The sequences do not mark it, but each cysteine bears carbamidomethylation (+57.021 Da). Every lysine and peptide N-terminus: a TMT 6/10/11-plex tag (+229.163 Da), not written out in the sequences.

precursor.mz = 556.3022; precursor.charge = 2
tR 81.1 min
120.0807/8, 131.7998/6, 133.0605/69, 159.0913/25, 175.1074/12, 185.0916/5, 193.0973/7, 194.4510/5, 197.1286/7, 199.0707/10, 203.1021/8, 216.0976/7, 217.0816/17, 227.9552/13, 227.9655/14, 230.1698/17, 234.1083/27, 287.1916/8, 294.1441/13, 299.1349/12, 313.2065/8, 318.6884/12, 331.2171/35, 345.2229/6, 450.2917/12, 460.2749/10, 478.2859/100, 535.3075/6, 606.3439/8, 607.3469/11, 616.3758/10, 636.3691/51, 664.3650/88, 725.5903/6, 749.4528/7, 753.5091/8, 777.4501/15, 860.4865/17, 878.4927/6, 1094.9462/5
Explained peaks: {"y1 +N": 133.06, "y2 +T": 234.11, "b1 +T": 331.22, "b2 +F": 478.29, "b3 +W": 664.37, "b4 +L": 777.45, "b5 +T": 878.49, "y2-H2O": 216.10, "y2-NH3": 217.08, "b2-H2O": 460.27, "b5-H2O": 860.49, "a2": 450.29, "a3": 636.37, "a4": 749.45, "internal TT-CO": 175.11, "internal TT-H2O": 185.09, "internal TT": 203.10, "F immonium": 120.08, "W immonium": 159.09, "whole tag": 230.17}
Proposed peptides:
* TFWLTTN, 99%
Modified residues: only the fixed ones
Elemental formula: C50[13C]4H79N10[15N]O14
Calculated mass: 1110.5913 Da
Matched intensity: 76%
Bonds covered: 6 of 6
Specificity: one end was not made by the enzyme

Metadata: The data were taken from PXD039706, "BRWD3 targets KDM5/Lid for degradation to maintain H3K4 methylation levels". Source organism: Drosophila melanogaster. Peptides were produced with trypsin as the protease. The spectra come from Orbitrap Fusion, and fragmentation was by HCD.